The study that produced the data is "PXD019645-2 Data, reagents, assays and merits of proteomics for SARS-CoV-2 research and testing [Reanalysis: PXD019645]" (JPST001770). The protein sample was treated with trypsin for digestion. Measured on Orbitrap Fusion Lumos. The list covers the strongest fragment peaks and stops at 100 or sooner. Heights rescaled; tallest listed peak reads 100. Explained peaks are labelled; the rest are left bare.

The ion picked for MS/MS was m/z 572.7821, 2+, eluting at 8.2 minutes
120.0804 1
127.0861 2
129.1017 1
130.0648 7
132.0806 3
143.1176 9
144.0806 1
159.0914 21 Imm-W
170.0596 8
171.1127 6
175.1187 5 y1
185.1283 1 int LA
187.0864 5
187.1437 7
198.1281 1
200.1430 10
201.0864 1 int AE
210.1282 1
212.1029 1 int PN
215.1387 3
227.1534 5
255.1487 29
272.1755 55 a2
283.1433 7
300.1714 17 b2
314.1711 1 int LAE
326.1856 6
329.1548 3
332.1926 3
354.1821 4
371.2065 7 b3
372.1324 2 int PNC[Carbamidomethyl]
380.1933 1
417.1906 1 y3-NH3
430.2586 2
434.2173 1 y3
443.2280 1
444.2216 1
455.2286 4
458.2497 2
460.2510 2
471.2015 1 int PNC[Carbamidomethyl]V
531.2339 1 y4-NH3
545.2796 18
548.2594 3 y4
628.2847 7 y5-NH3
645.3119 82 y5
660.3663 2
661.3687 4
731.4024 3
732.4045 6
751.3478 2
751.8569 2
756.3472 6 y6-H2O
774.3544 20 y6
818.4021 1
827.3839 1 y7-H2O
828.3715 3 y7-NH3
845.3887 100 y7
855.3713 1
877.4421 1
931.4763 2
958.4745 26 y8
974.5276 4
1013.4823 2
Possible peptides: {"WLAEPNC[Carbamidomethyl]VR": 0.99}
Mods: carbamidomethylation on C7
Chemical formula: C50H77N15O14S
Precursor mass error: +0.1 ppm
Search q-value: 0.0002
Stretches of unproven order: C7-V8